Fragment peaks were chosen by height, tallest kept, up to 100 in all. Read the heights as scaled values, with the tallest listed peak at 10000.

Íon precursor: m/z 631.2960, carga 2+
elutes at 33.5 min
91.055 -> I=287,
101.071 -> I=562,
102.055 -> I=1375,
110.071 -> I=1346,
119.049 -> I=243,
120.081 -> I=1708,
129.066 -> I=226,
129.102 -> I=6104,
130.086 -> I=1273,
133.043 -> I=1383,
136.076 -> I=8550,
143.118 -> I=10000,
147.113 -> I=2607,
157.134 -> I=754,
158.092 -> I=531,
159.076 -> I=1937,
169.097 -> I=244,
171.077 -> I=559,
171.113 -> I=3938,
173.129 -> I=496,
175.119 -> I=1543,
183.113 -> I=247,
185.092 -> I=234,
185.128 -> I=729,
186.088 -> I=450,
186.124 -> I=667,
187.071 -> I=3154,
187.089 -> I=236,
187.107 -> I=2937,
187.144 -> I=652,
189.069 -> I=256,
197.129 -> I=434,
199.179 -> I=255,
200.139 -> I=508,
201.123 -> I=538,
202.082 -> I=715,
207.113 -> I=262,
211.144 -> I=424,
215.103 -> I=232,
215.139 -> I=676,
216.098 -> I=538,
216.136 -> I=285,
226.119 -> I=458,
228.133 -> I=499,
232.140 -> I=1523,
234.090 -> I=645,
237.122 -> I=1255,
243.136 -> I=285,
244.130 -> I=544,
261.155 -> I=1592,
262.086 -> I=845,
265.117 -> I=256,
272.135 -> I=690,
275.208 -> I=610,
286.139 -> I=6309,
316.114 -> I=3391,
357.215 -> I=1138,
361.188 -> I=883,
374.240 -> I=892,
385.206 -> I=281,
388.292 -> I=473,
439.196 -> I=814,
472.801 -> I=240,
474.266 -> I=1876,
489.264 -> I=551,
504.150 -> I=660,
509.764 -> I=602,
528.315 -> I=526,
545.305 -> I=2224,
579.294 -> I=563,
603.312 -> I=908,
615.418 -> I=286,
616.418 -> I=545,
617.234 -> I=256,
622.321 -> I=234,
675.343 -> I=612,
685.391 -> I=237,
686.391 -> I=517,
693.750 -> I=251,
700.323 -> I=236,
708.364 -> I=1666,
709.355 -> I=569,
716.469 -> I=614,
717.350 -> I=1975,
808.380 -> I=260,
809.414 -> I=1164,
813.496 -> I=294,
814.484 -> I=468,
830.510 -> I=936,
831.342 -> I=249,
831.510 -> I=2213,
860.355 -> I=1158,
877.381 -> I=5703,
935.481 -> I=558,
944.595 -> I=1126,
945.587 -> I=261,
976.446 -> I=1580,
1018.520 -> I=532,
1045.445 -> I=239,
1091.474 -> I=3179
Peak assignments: 147.113 = y1 +K, 261.155 = y2 +N, 374.240 = y3 +L, 489.264 = y4 +D, 603.312 = y5 +N, 717.350 = y6 +N, 877.381 = y7 +C[Carbamidomethyl], 439.196 = y7++, 976.446 = y8 +V, 1091.474 = y9 +D, 171.113 = b2 +GI, 286.139 = b3 +D, 385.206 = b4 +V, 129.102 = y1-H2O, 130.086 = y1-NH3, 244.130 = y2-NH3, 357.215 = y3-NH3, 700.323 = y6-NH3, 860.355 = y7-NH3, 143.118 = a2, 504.150 = int(C[Carbamidomethyl]NND), 133.043 = imm C(cam)
Shortlist:
1. GIDVC[Carbamidomethyl]NNDLNK: 0.99
Chemical formula: C50H84N16O20S
Precursor mass error: +0.5 ppm
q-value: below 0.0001
Species: Nasonia vitripennis
Residues whose order the peaks leave open: G1-I2
Likely co-fragmented peptide: DAEINTGAVLKK/2 at m/z 629.85, with 187.071 = b2, 275.208 = y2, 316.114 = b3, 388.292 = y3, 615.418 = y6, 716.469 = y7, 830.510 = y8

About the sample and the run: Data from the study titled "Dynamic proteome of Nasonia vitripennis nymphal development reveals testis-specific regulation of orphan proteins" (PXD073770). Sample source (organism): Nasonia vitripennis. Digestion enzyme: trypsin. Instrument used: Q Exactive HF.